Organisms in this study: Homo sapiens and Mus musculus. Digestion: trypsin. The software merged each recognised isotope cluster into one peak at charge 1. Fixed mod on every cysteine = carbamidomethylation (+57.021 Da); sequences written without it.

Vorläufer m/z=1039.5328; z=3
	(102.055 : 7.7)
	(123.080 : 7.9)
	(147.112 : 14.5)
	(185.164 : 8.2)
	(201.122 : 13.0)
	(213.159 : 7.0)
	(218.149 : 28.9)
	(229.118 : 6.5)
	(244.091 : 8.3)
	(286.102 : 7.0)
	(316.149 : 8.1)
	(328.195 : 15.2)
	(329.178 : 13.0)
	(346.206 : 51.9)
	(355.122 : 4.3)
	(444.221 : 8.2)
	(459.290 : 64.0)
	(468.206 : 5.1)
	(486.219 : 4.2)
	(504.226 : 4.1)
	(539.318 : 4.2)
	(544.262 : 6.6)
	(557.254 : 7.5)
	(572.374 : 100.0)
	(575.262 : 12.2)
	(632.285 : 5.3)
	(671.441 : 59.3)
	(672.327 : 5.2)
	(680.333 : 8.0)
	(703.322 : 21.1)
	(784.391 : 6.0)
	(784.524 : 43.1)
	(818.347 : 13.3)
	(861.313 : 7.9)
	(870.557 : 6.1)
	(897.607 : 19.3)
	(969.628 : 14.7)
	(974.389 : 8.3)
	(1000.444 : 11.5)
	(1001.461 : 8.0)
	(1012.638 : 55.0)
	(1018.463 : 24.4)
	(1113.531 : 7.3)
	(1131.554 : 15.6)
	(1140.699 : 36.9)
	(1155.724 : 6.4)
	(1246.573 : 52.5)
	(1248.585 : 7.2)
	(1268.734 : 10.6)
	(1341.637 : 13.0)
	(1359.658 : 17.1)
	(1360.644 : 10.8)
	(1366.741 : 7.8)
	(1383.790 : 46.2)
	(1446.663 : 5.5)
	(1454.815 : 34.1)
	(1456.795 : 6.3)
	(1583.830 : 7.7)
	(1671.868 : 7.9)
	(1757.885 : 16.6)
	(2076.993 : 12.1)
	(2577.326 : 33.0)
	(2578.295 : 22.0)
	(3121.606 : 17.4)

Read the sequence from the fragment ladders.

The precursor at m/z 1039.5328 with charge 3+ has a neutral mass of 3115.577 Da.

y ions: C-terminus first, starting mass water plus a proton (19.018):
y1 147.112: +128.094 = K
y2 218.149: +71.037 = A
y3 346.206: +128.057 = Q
y4 459.290: +113.084 = L/I
y5 572.374: +113.084 = L/I
y6 671.441: +99.067 = V
y7 784.524: +113.083 = L/I
y8 897.607: +113.083 = L/I
y9 1012.638: +115.031 = D
y10 1140.699: +128.061 = Q
y ion 1454.815: +314.116 = a stretch that the mass alone does not identify
From the final y ion to the whole peptide (MH+): 1661.77 = a stretch that the mass alone does not identify

Start at 1.007 (a proton) and follow the b series from the N-terminus:
b2 201.122: +200.115 = a gap consistent with L/I + S, or T + V
b3 316.149: +115.027 = D
b5 504.226: +188.077 = a gap consistent with G + M, or S + T
b6 575.262: +71.036 = A
b7 632.285: +57.023 = G
b8 703.322: +71.037 = A
b9 818.347: +115.025 = D
b11 1018.463: +200.116 = a gap consistent with L/I + S, or T + V
b12 1131.554: +113.091 = L/I
b13 1246.573: +115.019 = D
b14 1359.658: +113.085 = L/I

From b 1359.658, y 1454.815 and the neutral mass: 303.12 = a gap consistent with M(+15.99) + R

Combined: [200.115]D[188.077]AGAD[200.116]LDL[303.12][314.116]QDLLVLLQAK. These steps give only the mass of each gap. L stands for leucine or isoleucine, which have the same mass.

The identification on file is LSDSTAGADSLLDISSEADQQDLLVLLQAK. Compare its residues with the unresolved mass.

The gap of 200.115 is LS, calculated 200.116.
The gap of 188.077 is ST, calculated 188.080.
The gap of 200.116 is SL, calculated 200.116.
The gap of 303.12 is SSE, calculated 303.107.
The gap of 314.116 is ADQ, calculated 314.123.
Whole peptide: calculated 3115.577 Da, measured 3115.577.

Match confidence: 0.99
Fragment assignments: 102.055 = imm(E), 147.112 = y1, 185.164 = int. LV-CO, 201.122 = b2, 213.159 = int. LV, 218.149 = y2, 229.118 = int. LD, 244.091 = int. DQ, 316.149 = b3, 328.195 = y3-H2O, 329.178 = y3-NH3, 346.206 = y3, 459.290 = y4, 486.219 = b5-H2O, 504.226 = b5, 557.254 = b6-H2O, 572.374 = y5, 575.262 = b6, 632.285 = b7, 671.441 = y6, 703.322 = b8, 784.524 = y7, 818.347 = b9, 897.607 = y8, 1000.444 = b11-H2O, 1012.638 = y9, 1018.463 = b11, 1113.531 = b12-H2O, 1131.554 = b12, 1140.699 = y10, 1246.573 = b13, 1341.637 = b14-H2O, 1359.658 = b14, 1366.741 = y12-NH3, 1454.815 = y13